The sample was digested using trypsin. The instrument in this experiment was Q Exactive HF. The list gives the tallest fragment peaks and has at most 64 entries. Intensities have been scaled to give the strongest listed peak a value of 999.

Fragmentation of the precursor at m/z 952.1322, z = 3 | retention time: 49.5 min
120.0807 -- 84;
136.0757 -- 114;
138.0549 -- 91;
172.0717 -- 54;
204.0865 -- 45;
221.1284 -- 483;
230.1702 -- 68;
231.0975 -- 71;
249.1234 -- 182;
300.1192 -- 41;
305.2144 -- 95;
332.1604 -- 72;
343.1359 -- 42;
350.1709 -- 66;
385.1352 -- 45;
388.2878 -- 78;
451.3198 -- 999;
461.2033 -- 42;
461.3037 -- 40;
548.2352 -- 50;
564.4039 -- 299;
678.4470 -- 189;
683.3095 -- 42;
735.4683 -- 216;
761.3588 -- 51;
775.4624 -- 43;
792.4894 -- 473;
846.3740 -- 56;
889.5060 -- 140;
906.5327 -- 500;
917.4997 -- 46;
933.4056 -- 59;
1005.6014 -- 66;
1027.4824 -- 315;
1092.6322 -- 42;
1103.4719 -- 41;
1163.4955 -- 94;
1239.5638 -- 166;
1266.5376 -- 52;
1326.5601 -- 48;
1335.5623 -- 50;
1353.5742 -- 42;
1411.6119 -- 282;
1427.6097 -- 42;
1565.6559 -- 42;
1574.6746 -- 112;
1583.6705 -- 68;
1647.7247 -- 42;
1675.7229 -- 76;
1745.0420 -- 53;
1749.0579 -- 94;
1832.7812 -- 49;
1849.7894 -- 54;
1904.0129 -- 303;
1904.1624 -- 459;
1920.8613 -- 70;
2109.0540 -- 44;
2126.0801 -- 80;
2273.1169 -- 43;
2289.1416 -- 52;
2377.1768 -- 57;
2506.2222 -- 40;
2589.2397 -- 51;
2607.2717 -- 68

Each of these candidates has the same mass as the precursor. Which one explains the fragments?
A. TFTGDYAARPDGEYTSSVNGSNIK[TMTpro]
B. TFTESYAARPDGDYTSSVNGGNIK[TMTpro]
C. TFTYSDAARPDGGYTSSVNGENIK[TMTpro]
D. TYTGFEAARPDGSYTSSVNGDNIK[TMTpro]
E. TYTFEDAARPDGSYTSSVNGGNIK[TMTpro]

B, i.e. TFTESYAARPDGDYTSSVNGGNIK[TMTpro]. Match counts for b and y ions: 5 for A, 18 for B, 5 for C, 3 for D and 12 for E.

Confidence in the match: 99%
Ions assigned: [(451.3198, "y1"), (906.5327, "y6"), (221.1284, "a2"), (792.4894, "y5"), (1027.4824, "b9"), (564.4039, "y2"), (1411.6119, "b13"), (735.4683, "y4"), (678.4470, "y3"), (249.1234, "b2"), (1239.5638, "b11"), (889.5060, "y6-17"), (136.0757, "imm Y"), (1574.6746, "b14"), (305.2144, "whole tag"), (120.0807, "imm F"), (2126.0801, "y18"), (1675.7229, "b15"), (332.1604, "b3-18"), (231.0975, "internal TE"), (1005.6014, "y7"), (350.1709, "b3"), (1849.7894, "b17"), (172.0717, "internal NG"), (2289.1416, "y19"), (2589.2397, "y22-17"), (548.2352, "b5-18"), (385.1352, "internal PDGD"), (2109.0540, "y18-17"), (775.4624, "y5-17"), (343.1359, "internal NGGN"), (461.2033, "b4-18"), (1647.7247, "a15"), (1092.6322, "y8")]